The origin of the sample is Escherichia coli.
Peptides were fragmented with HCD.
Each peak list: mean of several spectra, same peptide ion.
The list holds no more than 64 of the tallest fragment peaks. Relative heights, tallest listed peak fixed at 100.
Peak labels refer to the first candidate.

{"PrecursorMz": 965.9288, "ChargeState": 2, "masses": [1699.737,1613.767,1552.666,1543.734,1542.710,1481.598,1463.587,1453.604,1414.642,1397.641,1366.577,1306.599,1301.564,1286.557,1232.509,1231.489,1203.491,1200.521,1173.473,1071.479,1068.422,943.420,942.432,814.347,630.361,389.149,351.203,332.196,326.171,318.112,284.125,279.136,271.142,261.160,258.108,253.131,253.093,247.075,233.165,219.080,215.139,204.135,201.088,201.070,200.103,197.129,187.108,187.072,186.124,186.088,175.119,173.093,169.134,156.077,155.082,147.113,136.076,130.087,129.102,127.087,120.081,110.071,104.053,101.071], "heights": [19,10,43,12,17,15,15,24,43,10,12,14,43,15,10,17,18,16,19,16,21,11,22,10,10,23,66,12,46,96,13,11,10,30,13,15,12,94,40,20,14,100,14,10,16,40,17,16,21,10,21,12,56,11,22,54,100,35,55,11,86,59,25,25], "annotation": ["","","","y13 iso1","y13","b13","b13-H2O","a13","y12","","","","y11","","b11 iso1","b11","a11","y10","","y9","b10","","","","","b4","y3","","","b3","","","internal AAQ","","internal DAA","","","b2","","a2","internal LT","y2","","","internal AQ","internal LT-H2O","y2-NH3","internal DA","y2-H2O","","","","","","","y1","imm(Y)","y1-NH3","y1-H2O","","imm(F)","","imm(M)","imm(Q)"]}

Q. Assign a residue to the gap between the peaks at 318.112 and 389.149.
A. It works out to 71.037, which fits alanine (A) (residue mass 71.037).

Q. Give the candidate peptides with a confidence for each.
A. MDAAQLTEEGYYSVFGK with a sodium ion in place of a proton (+21.982 Da) (unlocalised) (firm, 99%)